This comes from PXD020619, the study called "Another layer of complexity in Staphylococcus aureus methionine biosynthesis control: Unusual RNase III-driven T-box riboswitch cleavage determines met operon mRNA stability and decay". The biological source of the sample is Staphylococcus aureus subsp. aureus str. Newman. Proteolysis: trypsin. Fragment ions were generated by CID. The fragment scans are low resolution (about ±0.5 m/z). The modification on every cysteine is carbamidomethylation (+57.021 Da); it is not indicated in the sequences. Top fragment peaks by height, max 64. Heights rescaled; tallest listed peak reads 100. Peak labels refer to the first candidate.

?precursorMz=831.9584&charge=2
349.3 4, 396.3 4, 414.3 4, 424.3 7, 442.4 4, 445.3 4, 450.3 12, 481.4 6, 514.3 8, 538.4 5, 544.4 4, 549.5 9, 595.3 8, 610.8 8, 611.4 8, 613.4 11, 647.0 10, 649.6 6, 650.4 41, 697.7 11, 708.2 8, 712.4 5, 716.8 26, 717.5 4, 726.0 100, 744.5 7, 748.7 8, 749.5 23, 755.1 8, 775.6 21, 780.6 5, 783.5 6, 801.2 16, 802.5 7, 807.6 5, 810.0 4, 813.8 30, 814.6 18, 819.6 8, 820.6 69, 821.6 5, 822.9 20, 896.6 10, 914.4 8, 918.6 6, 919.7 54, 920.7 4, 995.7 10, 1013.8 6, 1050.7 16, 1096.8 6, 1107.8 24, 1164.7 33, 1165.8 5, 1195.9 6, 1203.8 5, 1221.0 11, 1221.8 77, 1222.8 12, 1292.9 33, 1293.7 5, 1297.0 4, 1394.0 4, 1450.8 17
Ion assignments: 726.0: y16++, 1221.8: y13+, 820.6: y8+, 919.7: y9+, 650.4: y6+, 1164.7: y12+, 1292.9: y14+, 1107.8: y11+, 749.5: y7+, 775.6: y17++, 822.9: parent-H2O++, 1450.8: y16+, 1050.7: y10+, 1222.8: y13+ iso1, 450.3: y4+, 697.7: y15++, 613.4: b8+, 896.6: b11-H2O+, 995.7: b12-H2O+, 647.0: y14++, 549.5: y5+, 611.4: y13++, 595.3: b8-H2O+, 755.1: b17++, 744.5: b9+, 424.3: b5-H2O+, 802.5: y8-H2O+, 1195.9: b14-H2O+, 481.4: b6-H2O+, 1013.8: b12+, 1096.8: b13-H2O+, 1203.8: y13-H2O+, 1293.7: y14+ iso1, 821.6: y8+ iso1, 538.4: b7-H2O+, 1165.8: y12+ iso1, 414.3: a5+, 920.7: y9+ iso1, 442.4: b5+, 349.3: y3+
Ranked matches:
* IVGTAGGGMVAVTVTGHK[Label:13C(6)15N(2)] (confidence 0.99)
Formula: C65[13C]6H123N19[15N]2O22S | Species: Staphylococcus aureus